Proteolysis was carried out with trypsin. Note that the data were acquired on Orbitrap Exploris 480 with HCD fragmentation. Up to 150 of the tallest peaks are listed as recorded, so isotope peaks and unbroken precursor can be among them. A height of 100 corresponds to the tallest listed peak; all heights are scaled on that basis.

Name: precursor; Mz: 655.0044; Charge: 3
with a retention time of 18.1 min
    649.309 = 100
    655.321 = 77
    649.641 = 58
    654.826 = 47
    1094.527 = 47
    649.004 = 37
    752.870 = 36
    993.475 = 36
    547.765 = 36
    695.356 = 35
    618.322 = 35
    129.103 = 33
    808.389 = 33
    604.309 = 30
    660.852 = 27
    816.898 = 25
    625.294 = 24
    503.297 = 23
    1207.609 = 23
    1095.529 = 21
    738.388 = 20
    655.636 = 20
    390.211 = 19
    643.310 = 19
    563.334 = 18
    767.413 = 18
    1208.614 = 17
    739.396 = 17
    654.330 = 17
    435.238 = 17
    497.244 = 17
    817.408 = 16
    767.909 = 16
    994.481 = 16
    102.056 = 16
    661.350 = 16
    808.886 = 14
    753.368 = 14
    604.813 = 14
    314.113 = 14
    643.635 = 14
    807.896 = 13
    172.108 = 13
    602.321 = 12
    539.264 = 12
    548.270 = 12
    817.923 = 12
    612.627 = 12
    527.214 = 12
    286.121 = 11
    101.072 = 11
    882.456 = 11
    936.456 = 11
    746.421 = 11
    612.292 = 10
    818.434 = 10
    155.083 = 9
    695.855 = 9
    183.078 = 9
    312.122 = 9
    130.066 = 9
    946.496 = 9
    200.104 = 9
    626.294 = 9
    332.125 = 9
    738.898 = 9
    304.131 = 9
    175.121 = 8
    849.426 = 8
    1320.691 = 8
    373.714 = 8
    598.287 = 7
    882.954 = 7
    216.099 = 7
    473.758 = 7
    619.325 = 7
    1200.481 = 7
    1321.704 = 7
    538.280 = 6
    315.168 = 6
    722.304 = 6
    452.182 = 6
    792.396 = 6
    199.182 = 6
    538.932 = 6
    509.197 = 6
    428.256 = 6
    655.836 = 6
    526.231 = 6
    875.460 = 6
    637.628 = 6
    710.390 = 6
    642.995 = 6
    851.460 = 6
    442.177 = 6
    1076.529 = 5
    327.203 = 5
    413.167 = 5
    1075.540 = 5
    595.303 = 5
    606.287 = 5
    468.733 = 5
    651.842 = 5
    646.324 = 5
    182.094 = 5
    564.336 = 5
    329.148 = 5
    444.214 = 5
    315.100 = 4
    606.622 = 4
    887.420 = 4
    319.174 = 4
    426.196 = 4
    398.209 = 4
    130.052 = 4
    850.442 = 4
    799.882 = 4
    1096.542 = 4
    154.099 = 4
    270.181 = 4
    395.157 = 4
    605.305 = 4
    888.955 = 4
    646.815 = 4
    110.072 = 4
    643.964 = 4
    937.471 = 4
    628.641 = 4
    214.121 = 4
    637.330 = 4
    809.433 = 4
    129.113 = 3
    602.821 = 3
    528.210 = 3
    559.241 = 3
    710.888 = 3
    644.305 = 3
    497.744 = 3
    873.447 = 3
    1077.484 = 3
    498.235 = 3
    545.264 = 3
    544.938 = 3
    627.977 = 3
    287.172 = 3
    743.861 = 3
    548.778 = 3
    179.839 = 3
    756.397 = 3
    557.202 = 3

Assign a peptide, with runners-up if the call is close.
- QAETGGVILTGSGNDKPYR (confidence 0.99)

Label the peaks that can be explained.
a1 = 101.07; immonium E = 102.06; immonium R = 129.11; a2 = 172.11; y1 = 175.12; b2-H2O = 182.09; b2-NH3 = 183.08; b2 = 200.10; int(GGV) = 214.12; int(TGG) = 216.10; int(GVI) = 270.18; b3-NH3 = 312.12; int(TGGV) = 315.17; int(GGVI) = 327.20; b3 = 329.15; b4-NH3 = 413.17; y3 = 435.24; y8²⁺ = 468.73; y9²⁺ = 497.24; y9²⁺ isotope = 497.74; b6-H2O = 526.23; b6-NH3 = 527.21; y10²⁺ = 547.77; y10²⁺ isotope = 548.27; y4 = 563.33; y4 isotope = 564.34; y11-H2O²⁺ = 595.30; y11²⁺ = 604.31; y11²⁺ isotope = 604.81; b7-H2O = 625.29; b7-H2O isotope = 626.29; b7 = 643.31; prec-H2O³⁺ = 649.00; y12-H2O²⁺ = 651.84; y12²⁺ = 660.85; y12²⁺ isotope = 661.35; y13²⁺ = 710.39; y13²⁺ isotope = 710.89; b8-H2O = 738.39; b8-H2O isotope = 739.40; b8 = 756.40; y15²⁺ = 767.41; y15²⁺ isotope = 767.91; y6 = 792.40; y16²⁺ = 817.92; y7 = 849.43; b9-H2O = 851.46; y17-H2O²⁺ = 873.45; y17²⁺ = 882.46; y17²⁺ isotope = 882.95; y8 = 936.46; y9 = 993.48; y9 isotope = 994.48; y10-H2O = 1076.53; y10 = 1094.53; y10 isotope = 1095.53; y11 = 1207.61; y11 isotope = 1208.61; y12 = 1320.69; y12 isotope = 1321.70

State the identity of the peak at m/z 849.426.
The ion y7 gives the peak at m/z 849.426; it corresponds to the last 7 residues (GNDKPYR), charge 1+.

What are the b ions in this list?
b2, b3, b7 and b8.

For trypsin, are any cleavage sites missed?
Zero.